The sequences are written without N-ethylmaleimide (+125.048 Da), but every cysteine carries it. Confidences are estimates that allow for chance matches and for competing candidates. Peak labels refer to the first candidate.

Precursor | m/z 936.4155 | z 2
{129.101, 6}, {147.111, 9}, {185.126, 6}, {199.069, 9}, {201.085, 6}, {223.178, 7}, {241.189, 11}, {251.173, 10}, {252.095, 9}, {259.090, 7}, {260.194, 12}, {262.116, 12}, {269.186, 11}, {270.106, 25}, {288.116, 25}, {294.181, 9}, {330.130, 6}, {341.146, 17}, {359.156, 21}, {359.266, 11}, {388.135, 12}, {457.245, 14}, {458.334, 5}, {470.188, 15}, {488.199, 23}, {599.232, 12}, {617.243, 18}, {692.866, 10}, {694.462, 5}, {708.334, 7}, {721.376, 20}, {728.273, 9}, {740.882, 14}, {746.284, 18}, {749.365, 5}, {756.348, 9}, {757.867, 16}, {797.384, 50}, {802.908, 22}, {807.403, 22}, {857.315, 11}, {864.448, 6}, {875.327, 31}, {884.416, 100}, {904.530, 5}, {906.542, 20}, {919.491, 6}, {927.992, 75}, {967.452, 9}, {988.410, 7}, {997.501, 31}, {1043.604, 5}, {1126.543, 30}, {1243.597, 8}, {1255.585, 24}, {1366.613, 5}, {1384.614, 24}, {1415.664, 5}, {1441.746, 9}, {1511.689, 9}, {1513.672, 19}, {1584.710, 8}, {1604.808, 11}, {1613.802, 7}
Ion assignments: y_1 +K = 147.11 | y_2 +F = 294.18 | y_3 +Y = 457.25 | y_6 +PNE = 797.38 | y_7 +S = 884.42 | y_8 +I = 997.50 | y_9 +E = 1126.54 | y_10 +E = 1255.59 | y_12 +EE = 1513.67 | y_13 +A = 1584.71 | b_3 +[+42.0106]-SSA = 288.12 | b_4 +A = 359.16 | b_5 +E = 488.20 | b_6 +E = 617.24 | b_7 +E = 746.28 | b_8 +E = 875.33 | b_9 +I = 988.41 | y_1-H2O = 129.10 | y_11-H2O = 1366.61 | b_2-H2O = 199.07 | b_3-H2O = 270.11 | b_4-H2O = 341.15 | b_5-H2O = 470.19 | b_6-H2O = 599.23 | b_7-H2O = 728.27 | b_8-H2O = 857.32 | int(EE) = 259.09 | int(AEE) = 330.13 | int(EEE) = 388.14
Shortlist:
* [+42.0106]-SSAAEEEEISPNEYFK, 80%

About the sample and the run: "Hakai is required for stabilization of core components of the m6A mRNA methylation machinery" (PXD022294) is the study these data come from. The material is from Drosophila melanogaster. Sample details: strain: S2R+; material: cells; silac mix: Hakai knockdown (heavy) vs lacZ control knockdown (light), forward. Peptides were generated by digestion with trypsin. Data were collected with HCD fragmentation on Q Exactive Plus.